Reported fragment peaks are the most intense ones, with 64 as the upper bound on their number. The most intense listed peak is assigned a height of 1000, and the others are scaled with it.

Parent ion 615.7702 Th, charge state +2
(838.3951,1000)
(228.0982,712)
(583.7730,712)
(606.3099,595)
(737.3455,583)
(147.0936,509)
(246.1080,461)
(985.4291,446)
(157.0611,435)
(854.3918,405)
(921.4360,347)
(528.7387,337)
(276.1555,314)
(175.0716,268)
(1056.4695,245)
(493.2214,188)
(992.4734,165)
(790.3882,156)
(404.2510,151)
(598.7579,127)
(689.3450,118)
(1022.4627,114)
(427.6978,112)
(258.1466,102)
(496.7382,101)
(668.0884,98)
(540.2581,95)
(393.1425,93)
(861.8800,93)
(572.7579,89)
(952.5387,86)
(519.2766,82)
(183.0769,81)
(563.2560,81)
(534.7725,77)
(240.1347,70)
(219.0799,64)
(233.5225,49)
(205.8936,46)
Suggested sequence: SSAM[+15.9949]TMSDKEK
Match probability: 0.75
Also possible: SSAMTM[+15.9949]SDKEK, probability 0.25
The peaks do not settle the modification site.
Observed mass: 1229.526 Da
Interpreted peaks under the best match: b2-H2O 157.0611 | b2 175.0716 | internal AM[+15.9949] 219.0799 | b3-H2O 228.0982 | b3 246.1080 | y2-H2O 258.1466 | y2 276.1555 | b4 393.1425 | y3 404.2510 | y8(2+) 493.2214 | y9-CH4SO(2+) 496.7382 | y4 519.2766 | y9(2+) 528.7387 | y10-H2O(2+) 563.2560 | p-CH4SO(2+) 583.7730 | y5 606.3099 | y6 737.3455 | y7 838.3951 | y8-CH4SO 921.4360 | y8 985.4291 | y9-CH4SO 992.4734 | y9 1056.4695

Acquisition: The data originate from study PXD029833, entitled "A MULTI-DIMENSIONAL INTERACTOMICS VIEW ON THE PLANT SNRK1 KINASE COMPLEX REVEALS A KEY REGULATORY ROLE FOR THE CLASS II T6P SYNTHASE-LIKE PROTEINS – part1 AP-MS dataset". Sample: Arabidopsis thaliana. Peptides were produced with trypsin as the protease.